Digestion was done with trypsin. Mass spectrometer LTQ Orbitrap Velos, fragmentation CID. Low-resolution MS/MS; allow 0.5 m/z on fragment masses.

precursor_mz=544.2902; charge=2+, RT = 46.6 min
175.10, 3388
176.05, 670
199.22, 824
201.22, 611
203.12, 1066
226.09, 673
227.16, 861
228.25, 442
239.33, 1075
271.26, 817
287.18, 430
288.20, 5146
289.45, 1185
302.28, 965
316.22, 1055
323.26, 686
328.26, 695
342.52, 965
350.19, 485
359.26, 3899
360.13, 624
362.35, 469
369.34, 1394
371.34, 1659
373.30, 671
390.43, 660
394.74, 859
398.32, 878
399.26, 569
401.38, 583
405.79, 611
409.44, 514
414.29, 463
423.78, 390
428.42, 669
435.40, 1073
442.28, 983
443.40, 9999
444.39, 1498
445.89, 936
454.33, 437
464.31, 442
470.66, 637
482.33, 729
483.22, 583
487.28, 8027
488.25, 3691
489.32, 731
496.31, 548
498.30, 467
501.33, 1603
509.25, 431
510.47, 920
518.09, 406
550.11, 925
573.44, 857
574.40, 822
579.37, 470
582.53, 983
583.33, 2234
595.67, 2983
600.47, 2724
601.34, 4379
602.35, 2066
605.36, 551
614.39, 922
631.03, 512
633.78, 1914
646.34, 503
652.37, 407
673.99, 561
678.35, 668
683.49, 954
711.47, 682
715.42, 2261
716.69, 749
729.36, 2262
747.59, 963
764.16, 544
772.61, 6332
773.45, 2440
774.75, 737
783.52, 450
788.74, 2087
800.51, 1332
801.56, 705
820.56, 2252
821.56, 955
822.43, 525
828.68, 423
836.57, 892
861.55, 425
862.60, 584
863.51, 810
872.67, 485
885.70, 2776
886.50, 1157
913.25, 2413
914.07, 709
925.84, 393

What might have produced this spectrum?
{"SDLGDIQAIR": "99%"}

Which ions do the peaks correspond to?
443.40: y8++, 487.28: y4, 772.61: y7, 288.20: y2 or a3, 601.34: b6, 359.26: y3, 175.10: y1 or a2, 600.47: y5, 773.45: y7 M+1, 729.36: b7, 715.42: y6, 583.33: b6-H2O or y5-NH3, 602.35: b6 M+1, 800.51: b8, 203.12: b2, 316.22: b3, 801.56: b8 M+1, 373.30: b4, 360.13: y3 M+1

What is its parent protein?
Polycystin family receptor for egg jelly (A0A8D0Z542), residues 1289 to 1298 (not unique: other genes encoding it, 8).

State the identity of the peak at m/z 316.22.
m/z: 316.22 | Ion: b3 | Description: the first 3 residues (SDL), charge 1+

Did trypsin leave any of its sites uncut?
Zero missed sites.